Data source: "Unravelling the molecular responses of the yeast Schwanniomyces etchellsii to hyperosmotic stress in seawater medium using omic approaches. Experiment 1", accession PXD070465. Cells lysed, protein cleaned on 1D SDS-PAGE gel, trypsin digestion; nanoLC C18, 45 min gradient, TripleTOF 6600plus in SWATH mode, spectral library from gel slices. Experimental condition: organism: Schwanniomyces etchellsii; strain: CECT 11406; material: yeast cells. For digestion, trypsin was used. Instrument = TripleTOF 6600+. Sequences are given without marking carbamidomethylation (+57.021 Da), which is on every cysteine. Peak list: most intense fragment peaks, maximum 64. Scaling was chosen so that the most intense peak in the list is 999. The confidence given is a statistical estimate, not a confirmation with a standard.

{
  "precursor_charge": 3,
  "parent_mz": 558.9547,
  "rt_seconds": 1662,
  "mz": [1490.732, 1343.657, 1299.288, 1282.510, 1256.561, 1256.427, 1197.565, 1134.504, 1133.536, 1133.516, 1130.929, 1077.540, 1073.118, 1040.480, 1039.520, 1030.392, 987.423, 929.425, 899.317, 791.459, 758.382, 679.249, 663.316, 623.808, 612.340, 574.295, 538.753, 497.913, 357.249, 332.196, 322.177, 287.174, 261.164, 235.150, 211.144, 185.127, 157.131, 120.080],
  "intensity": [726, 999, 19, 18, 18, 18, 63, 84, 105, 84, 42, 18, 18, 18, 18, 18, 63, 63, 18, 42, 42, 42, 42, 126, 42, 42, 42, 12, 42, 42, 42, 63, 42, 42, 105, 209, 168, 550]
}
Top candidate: ALFPLGFHCSGMPIK
Posterior probability: 0.99
Chemical formula: C78H119N19O18S2; Theoretical neutral mass: 1673.8422 Da; Share of listed intensity explained: 77%; Bonds covered: 7 of 14; Observed mass: 1673.842 Da; Residues whose order the peaks leave open: A1-L2, H8-M12, P13-K15
Marked peaks:
immonium F: 120.080
a(2): 157.131
b(2): 185.127
int. PL: 211.144
b(3): 332.196
y(3): 357.249
y(9)(2+): 538.753
y(11)(2+): 623.808
y(12)-H2O(2+): 663.316
y(8): 929.425
y(10): 1133.516
y(12): 1343.657
y(13): 1490.732